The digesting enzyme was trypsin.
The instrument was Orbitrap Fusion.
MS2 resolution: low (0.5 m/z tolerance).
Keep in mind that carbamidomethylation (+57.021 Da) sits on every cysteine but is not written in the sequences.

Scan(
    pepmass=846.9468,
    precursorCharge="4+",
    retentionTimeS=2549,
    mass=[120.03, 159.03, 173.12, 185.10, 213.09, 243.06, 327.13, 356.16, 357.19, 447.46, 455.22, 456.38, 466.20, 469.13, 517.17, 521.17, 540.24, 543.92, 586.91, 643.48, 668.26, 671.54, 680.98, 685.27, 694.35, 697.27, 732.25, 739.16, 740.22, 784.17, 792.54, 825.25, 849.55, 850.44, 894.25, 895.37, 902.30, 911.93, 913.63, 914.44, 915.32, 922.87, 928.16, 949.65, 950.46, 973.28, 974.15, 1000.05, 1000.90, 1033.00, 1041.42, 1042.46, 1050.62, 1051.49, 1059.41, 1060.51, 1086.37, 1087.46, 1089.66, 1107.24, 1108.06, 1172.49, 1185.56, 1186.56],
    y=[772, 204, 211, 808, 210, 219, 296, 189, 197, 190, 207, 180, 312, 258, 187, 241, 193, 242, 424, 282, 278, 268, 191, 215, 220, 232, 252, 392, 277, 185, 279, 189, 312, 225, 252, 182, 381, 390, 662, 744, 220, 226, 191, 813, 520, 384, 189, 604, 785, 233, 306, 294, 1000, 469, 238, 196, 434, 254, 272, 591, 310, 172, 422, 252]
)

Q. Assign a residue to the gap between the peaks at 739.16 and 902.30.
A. The difference is 163.14, which corresponds to tyrosine (Y), residue mass 163.06.

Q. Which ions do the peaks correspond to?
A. 466.20 [y3 +YRK] | 668.26 [y5 +SD] | 739.16 [y6 +A] | 902.30 [y7 +Y] | 973.28 [y8 +A] | 1086.37 [y9 +I] | 543.92 [y9++] | 1185.56 [y10 +V] | 671.54 [y12++ +GV] | 792.54 [y14++ +EL] | 849.55 [y15++ +N] | 914.44 [y16++ +E] | 949.65 [y17++ +A] | 1000.05 [y18++ +T] | 1050.62 [y19++ +T] | 1107.24 [y20++ +L] | 213.09 [b2 +VI] | 327.13 [b3 +N] | 455.22 [b4 +Q] | 697.27 [b6 +LE] | 1059.41 [b9 +QSF] | 1172.49 [b10 +L] | 894.25 [b8-H2O] | 185.10 [a2] | 540.24 [a5] | 825.25 [b7 or y22+++] | 1041.42 [b9-H2O or y19-H2O++] | 120.03 [F immonium] | 974.15 [y8 isotope] | 1060.51 [b9 isotope] | 1087.46 [y9 isotope] | 1186.56 [y10 isotope]

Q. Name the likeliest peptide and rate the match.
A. VINQLEQSFLLTTAENELGVVIAYASDYRK (very high, 99%)

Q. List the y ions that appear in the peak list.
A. y3, y5, y6, y7, y8, y9, y10, y12, y14, y15, y16, y17, y18, y19 and y20.

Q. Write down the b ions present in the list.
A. b2, b3, b4, b6, b9 and b10.